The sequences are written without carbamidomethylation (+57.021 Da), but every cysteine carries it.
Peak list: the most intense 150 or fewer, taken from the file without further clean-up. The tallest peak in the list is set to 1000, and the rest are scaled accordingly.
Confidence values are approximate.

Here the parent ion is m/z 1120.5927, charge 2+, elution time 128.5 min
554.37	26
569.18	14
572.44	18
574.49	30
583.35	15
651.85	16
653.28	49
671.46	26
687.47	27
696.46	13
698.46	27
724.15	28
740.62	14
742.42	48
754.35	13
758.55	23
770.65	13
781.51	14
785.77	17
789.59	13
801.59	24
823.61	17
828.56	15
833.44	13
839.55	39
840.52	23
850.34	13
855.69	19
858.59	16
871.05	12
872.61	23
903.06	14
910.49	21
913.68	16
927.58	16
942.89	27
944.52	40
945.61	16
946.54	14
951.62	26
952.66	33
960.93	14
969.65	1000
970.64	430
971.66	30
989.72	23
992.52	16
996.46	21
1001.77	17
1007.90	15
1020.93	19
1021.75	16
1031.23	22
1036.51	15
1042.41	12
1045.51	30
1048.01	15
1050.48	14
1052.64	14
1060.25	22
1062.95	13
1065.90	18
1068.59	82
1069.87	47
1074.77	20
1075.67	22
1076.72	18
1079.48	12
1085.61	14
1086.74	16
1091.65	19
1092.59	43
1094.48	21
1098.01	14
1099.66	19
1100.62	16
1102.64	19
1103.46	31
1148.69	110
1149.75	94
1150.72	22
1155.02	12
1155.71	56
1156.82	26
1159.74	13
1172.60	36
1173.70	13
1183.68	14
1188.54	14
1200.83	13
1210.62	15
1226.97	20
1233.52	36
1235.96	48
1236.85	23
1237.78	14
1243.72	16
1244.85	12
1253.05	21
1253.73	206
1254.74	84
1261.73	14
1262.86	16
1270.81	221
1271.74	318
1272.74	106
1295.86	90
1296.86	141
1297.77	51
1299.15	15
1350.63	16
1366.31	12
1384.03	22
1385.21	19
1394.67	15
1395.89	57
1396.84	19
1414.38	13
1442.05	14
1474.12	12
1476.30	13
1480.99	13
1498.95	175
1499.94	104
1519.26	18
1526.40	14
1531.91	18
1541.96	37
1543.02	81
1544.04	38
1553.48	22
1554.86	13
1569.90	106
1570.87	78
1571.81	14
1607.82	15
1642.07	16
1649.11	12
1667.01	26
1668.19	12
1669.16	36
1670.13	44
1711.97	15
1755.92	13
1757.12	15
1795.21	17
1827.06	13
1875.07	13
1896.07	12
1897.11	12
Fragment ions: 554.37 (b5-H2O), 574.49 (y5), 671.46 (b6), 687.47 (y6), 742.42 (b7), 801.59 (y7), 839.55 (b8-H2O), 872.61 (y8), 951.62 (y9-H2O), 969.65 (y9), 1068.59 (b10-NH3 or y10), 1172.60 (b11), 1173.70 (b11 13C), 1253.73 (b12-H2O or y12-NH3), 1270.81 (y12), 1271.74 (b12), 1272.74 (b12 13C), 1498.95 (y14), 1499.94 (y14 13C), 1569.90 (y15), 1570.87 (y15 13C), 1667.01 (b16), 1668.19 (b16 13C)
Sequences that fit:
1. SIEEIVAN[+0.9840]LDSVPANIQTAVR (prob. 0.98)
Elemental formula: C96H162N26O35 | Monoisotopic mass: 2239.1696 Da | Error: +0.6 ppm | Intensity explained: 45% | Protein match: Superoxide dismutase [Mn/Fe] 1 (sodA, P0A0J1) | Position in protein: 52-72 | Species: Staphylococcus aureus | Neutral mass: 2239.171 Da | Order not fixed by the main ion series: S1-V6, N8-L9, D10-S11, Q17-R21

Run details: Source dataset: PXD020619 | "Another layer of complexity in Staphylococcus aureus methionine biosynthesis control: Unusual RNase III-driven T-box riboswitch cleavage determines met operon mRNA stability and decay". Sample from Staphylococcus aureus subsp. aureus str. Newman. Protease used: trypsin. MS/MS fragmentation: CID. MS2 resolution: low (0.5 m/z tolerance).